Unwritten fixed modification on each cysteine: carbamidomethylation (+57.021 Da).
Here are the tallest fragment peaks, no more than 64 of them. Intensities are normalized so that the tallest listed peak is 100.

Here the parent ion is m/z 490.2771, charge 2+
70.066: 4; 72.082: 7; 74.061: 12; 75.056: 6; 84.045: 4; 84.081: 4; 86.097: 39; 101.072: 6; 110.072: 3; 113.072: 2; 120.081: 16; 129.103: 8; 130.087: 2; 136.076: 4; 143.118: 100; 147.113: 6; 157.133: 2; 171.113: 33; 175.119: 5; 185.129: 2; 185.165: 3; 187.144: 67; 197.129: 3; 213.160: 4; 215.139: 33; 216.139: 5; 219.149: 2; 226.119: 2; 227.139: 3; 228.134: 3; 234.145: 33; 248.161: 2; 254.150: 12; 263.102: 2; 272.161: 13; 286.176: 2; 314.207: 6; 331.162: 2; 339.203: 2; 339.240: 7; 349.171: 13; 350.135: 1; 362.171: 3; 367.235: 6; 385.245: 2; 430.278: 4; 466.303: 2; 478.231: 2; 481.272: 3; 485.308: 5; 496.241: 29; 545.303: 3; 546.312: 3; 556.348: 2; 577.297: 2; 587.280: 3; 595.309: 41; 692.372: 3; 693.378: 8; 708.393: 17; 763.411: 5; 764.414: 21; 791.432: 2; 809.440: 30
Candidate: GITLVFDSK
Estimated probability: 99%
Could also be: nothing close
Mods: none
Molecular formula: C45H74N10O14
Mass error: +1.1 ppm
Share of listed intensity explained: 68%
Backbone bonds with an ion: 7 of 8
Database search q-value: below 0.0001
Species: Photorhabdus laumondii
Precursor neutral mass: 978.540 Da
Order taken from the database: G1-I2
What each peak is:
imm. V	72.082
imm. T	74.061
imm. K-NH3	84.081
imm. L/I	86.097
imm. F	120.081
y1-H2O	129.103
y1-NH3	130.087
a2	143.118
y1	147.113
b2	171.113
int LV-CO	185.165
int LV	213.160
y2-H2O	216.139
y2	234.145
b3-H2O	254.150
int FD	263.102
b3	272.161
int TLV	314.207
y3-H2O	331.162
y3	349.171
int FDS	350.135
int VFD	362.171
b4-H2O	367.235
b4	385.245
b5-H2O	466.303
y4-H2O	478.231
parent-H2O^2	481.272
y4	496.241
y5-H2O	577.297
y5	595.309
y6	708.393
y7-H2O	791.432
y7	809.440
Probable co-eluting peptide: TLAFDLAAR, charge 2, m/z 489.27; its peaks: y1 175.119, b2 215.139, b3 286.176, y4 430.278, y5 545.303, y6 692.372, y7 763.411

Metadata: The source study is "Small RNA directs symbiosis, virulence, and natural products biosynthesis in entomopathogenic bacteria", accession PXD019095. Sample: Photorhabdus laumondii. Digestion protease: trypsin. Note that the instrument was Q Exactive.